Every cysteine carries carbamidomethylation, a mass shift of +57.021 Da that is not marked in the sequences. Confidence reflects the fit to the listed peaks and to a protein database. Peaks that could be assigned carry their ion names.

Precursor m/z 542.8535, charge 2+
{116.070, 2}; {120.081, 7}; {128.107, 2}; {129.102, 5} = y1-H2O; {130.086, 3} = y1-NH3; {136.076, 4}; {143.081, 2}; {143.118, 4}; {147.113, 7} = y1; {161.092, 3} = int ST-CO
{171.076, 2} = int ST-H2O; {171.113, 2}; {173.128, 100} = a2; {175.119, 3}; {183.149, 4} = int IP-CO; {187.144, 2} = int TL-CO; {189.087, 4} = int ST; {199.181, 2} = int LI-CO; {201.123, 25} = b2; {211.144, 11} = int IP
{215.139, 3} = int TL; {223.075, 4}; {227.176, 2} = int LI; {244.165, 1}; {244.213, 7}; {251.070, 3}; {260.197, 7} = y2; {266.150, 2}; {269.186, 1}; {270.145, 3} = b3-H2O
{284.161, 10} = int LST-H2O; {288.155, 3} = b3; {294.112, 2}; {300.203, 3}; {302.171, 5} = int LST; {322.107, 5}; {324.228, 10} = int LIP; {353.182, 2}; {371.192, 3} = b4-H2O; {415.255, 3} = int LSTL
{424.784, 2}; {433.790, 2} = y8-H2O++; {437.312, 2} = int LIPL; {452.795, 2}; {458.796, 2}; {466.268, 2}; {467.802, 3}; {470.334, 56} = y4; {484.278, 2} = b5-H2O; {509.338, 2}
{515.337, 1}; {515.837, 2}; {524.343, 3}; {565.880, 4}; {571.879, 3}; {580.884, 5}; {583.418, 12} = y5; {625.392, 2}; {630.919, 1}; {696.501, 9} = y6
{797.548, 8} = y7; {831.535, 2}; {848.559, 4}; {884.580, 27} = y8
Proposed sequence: SLSTLIPLIK
Probability: 99%
Modified residues: none | Formula: C51H93N11O14 | Bonds covered: 7 of 9 | Protein match: AAA family ATPase, putative (EHI_069210, C4LWK9) | Position in protein: 309-318

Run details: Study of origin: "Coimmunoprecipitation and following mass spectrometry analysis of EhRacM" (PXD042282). Sample from Entamoeba histolytica HM-1:IMSS. Enzymatic digestion was performed using trypsin. Instrument = Orbitrap Fusion Lumos.